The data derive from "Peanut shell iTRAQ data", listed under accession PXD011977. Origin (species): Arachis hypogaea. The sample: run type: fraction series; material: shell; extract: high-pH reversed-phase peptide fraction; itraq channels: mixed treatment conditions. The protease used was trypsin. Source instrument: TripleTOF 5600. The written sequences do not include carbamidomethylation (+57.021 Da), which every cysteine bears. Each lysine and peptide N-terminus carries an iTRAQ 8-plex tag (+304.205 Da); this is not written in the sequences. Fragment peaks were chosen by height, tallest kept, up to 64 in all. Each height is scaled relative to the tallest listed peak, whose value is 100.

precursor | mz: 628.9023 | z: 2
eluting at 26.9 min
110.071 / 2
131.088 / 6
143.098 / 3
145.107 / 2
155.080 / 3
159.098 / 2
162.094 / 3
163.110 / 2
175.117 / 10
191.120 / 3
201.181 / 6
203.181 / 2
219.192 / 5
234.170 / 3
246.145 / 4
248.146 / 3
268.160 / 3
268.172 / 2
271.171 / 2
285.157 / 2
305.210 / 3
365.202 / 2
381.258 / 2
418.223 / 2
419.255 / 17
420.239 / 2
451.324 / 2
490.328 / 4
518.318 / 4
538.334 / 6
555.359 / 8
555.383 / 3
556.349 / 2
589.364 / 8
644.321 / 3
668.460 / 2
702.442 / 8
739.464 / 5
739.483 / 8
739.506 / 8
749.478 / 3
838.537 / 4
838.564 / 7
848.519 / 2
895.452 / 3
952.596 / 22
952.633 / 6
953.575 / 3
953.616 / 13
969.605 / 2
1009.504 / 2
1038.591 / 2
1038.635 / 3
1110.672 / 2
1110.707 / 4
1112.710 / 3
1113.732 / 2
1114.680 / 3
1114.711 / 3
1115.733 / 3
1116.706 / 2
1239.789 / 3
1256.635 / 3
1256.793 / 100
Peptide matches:
1) NVALPGLIR [0.99]
Mods: only the fixed ones; Molecular formula: C50[13C]7H101N16[15N]O14; Precursor mass error: -1.5 ppm; Matched intensity: 50%; Cleavages seen: 6 of 8; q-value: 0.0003; Precursor neutral mass: 1255.790 Da; Order not shown by the fragments: P5-L7
Labelled peaks: 175.117: y1 | 555.359: y5 | 739.483: y7 | 838.564: y8 | 419.255: b1 | 518.318: b2 | 589.364: b3 | 702.442: b4 | 969.605: b7 | 538.334: y5-NH3 | 490.328: a2 | 1256.793: parent | 305.210: tag ion